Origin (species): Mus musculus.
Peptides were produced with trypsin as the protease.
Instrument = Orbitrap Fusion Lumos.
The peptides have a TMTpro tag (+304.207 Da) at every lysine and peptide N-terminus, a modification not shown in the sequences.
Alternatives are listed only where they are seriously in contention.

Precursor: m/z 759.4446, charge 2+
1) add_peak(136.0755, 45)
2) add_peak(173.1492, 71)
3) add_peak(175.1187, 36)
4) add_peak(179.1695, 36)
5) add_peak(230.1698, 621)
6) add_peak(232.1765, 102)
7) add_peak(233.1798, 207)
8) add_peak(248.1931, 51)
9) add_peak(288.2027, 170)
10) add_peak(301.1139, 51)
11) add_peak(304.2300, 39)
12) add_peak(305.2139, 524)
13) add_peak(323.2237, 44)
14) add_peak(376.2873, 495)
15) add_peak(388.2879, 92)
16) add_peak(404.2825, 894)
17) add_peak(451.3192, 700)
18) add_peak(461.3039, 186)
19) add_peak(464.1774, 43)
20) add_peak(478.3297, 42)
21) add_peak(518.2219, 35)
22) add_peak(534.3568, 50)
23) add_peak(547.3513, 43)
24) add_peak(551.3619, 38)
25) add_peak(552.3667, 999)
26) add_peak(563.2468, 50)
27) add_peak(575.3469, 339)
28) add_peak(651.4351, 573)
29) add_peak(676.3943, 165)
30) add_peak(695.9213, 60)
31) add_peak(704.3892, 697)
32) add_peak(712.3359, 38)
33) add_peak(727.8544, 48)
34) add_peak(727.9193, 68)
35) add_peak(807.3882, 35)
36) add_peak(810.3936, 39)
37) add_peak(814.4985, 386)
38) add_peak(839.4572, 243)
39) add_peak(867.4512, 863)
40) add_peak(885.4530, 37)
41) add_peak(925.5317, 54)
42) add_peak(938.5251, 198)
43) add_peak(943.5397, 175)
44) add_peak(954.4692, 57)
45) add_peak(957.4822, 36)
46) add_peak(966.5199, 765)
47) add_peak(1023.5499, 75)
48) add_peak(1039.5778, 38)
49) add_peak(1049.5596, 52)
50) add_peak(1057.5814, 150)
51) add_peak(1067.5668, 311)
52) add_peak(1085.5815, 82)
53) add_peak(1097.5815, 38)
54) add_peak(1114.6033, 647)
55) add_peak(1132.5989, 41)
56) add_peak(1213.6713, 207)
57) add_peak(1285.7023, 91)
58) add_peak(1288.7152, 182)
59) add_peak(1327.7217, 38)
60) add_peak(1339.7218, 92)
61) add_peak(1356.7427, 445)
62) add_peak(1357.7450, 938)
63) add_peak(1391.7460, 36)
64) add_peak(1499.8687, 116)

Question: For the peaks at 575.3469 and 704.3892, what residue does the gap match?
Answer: The distance between the peaks is 129.0423, which fits the residue mass of glutamate (E), 129.0426.

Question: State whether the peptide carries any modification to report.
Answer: No.

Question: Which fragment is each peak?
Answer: imm. Y at 136.08 | GNE internal at 301.11 | whole tag at 305.21 | a1 at 376.29 | b1 at 404.28 | y1 at 451.32 | b2 at 461.30 | GNEY internal at 464.18 | y2-H2O at 534.36 | a3 at 547.35 | y2 at 552.37 | b3 at 575.35 | y3 at 651.44 | a4 at 676.39 | b4 at 704.39 | y4 at 814.50 | a5 at 839.46 | b5 at 867.45 | y5-H2O at 925.53 | a6 at 938.53 | y5 at 943.54 | b6 at 966.52 | y6-H2O at 1039.58 | b7-H2O at 1049.56 | y6 at 1057.58 | b7 at 1067.57 | y7-NH3 at 1097.58 | y7 at 1114.60

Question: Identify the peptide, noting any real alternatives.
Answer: VGNEYVTK
Confidence: secure
Other possibilities: n/a

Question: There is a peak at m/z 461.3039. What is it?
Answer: The peak at m/z 461.3039 comes from b2, that is, the first 2 residues (VG), charge 1+.

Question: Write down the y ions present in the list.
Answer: y1, y2, y3, y4, y5, y6 and y7.